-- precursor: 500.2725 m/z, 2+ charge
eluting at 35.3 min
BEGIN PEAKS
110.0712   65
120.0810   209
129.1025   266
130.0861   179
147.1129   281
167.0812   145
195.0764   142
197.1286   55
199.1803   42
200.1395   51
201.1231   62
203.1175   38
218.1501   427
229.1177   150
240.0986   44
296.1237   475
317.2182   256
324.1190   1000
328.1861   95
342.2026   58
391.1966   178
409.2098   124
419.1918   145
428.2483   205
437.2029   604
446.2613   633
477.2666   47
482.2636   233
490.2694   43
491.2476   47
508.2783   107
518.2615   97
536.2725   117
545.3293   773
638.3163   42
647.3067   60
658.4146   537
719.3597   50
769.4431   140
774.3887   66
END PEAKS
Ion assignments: 129.1025 [y1-H2O], 130.0861 [y1-NH3], 147.1129 [y1], 195.0764 [b2-H2O], 200.1395 [y2-H2O], 201.1231 [y2-NH3], 218.1501 [y2], 229.1177 [internal VE], 317.2182 [y3], 324.1190 [b3-H2O], 328.1861 [internal VEV], 342.2026 [internal ELV], 428.2483 [y4-H2O], 437.2029 [b4-H2O], 446.2613 [y4], 536.2725 [b5-H2O], 545.3293 [y5], 658.4146 [y6], 769.4431 [y7-H2O]
Proposed peptides:
1. [Gln->pyro-Glu]-QTELVEVAK 99%
Mods: cyclisation to pyroglutamate on the N-terminus | Elemental formula: C44H74N10O16 | Calculated mass: 998.5284 Da | Matched intensity: 72% | Bond coverage: 6 of 8 | Source protein: Protein FAM221B (FAM221B, A6H8Z2) | Residues: 211-219

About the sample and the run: Sample organism: Homo sapiens. The digest was prepared with trypsin. MS2 fragmentation method: HCD.